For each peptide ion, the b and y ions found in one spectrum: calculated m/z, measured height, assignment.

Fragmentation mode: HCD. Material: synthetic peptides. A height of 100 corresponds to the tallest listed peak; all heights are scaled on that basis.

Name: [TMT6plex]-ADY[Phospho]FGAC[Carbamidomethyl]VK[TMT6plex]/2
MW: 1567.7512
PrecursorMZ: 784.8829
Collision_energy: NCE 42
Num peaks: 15
301.207 33 b1
376.276 58 y1
416.234 100 b2
475.344 19 y2
635.375 19 y3
659.264 20 b3
706.412 8 y4
763.433 17 y5
806.332 9 b4
863.354 14 b5
910.502 8 y6
934.391 11 b6
1094.422 5 b7
1153.531 3 y7
1193.490 2 b8

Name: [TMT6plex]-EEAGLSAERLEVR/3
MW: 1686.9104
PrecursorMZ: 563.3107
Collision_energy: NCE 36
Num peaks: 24
175.119 44 y1
274.187 100 y2
336.711 15 y5 2+
359.213 11 b1
403.230 7 y3
436.751 3 y7 2+
480.267 4 y8 2+
488.255 17 b2
516.314 17 y4
559.292 10 b3
565.320 5 y10 2+
586.809 18 b9 2+
600.838 17 y11 2+
616.314 57 b4
643.351 10 b10 2+
665.360 11 y12 2+
672.415 2 y5
707.872 77 b11 2+
729.398 19 b5
757.407 13 b12 2+
816.430 8 b6
887.467 3 b7
959.527 2 y8
1016.510 4 b8

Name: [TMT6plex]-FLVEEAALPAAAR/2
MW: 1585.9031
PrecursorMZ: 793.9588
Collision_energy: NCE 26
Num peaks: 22
175.119 47 y1
246.156 6 y2
317.193 5 y3
377.239 97 b1
388.230 4 y4
485.283 70 y5
490.323 95 b2
589.391 86 b3
598.367 25 y6
669.404 38 y7
718.434 57 b4
740.441 66 y8
847.476 61 b5
869.484 65 y9
918.513 35 b6
989.551 66 b7
998.527 86 y10
1097.595 73 y11
1102.635 100 b8
1210.679 67 y12
1270.724 6 b10
1341.762 5 b11